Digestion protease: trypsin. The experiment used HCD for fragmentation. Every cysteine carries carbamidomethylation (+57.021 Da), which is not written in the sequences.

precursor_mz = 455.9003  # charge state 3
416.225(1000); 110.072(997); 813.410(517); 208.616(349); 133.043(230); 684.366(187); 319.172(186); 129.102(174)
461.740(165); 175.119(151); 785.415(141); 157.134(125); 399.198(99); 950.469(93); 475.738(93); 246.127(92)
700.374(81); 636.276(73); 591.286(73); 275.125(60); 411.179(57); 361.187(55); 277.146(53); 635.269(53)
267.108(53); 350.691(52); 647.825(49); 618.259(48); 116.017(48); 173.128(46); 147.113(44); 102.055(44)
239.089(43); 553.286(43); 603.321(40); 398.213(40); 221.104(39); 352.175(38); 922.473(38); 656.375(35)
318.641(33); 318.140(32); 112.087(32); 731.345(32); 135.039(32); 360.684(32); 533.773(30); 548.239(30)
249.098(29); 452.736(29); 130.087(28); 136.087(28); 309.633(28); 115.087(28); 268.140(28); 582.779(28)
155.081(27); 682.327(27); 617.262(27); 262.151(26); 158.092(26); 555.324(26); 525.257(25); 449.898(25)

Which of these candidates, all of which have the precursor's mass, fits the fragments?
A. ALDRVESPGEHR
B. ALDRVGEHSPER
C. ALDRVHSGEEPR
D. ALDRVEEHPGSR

Candidate D.

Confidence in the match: 99%
Peak labels:
- 175.119: y1
- 262.151: y2
- 319.172: y3
- 416.225: y4
- 208.616: y4^2+
- 553.286: y5
- 277.146: y5^2+
- 682.327: y6
- 533.773: y9^2+
- 591.286: y10^2+
- 647.825: y11^2+
- 555.324: b5
- 684.366: b6
- 813.410: b7
- 950.469: b8
- 475.738: b8^2+
- 158.092: y1-NH3
- 398.213: y4-H2O
- 399.198: y4-NH3
- 268.140: y5-H2O^2+
- 525.257: y9-NH3^2+
- 157.134: a2
- 656.375: a6
- 785.415: a7
- 922.473: a8
- 449.898: precursor-H2O^3+
- 155.081: int. PG
- 249.098: int. EH-H2O
- 267.108: int. EH
- 102.055: E immonium
- 110.072: H immonium
- 112.087: R-NH3 immonium